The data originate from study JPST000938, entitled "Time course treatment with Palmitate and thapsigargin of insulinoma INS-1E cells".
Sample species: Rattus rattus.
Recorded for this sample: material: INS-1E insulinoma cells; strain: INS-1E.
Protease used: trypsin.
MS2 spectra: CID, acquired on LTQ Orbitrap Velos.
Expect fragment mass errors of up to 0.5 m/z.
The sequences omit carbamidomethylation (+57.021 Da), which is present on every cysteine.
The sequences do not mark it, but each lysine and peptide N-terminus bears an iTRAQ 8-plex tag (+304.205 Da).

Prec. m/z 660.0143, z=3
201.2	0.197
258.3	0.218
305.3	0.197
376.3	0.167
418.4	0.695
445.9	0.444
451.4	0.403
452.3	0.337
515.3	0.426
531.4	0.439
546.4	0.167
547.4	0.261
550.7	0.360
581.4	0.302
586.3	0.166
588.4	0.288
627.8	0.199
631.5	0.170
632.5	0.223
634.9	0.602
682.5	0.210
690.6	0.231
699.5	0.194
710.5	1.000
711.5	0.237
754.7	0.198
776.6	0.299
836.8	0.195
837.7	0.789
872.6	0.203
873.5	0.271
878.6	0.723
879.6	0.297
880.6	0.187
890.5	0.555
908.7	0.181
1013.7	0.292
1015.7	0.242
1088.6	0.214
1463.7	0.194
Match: FEEPAPLPYDSRPR - 99%
Precursor error: -2.6 ppm | Explained intensity: 48% | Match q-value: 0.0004 | Source protein: Tight junction protein ZO-1 (Tjp1, A0A0G2K2P5)
Annotated peaks: 258.3 is y4^2 | 445.9 is y7^2 | 515.3 is y4 | 550.7 is y9^2 | 581.4 is b2 | 586.3 is y10^2 | 634.9 is y11^2 | 690.6 is y12-H2O^2 | 699.5 is y12^2 | 710.5 is b3 | 711.5 is b3 13C | 878.6 is b5 | 879.6 is b5 13C | 890.5 is y7 | 1088.6 is b7 | 1463.7 is b10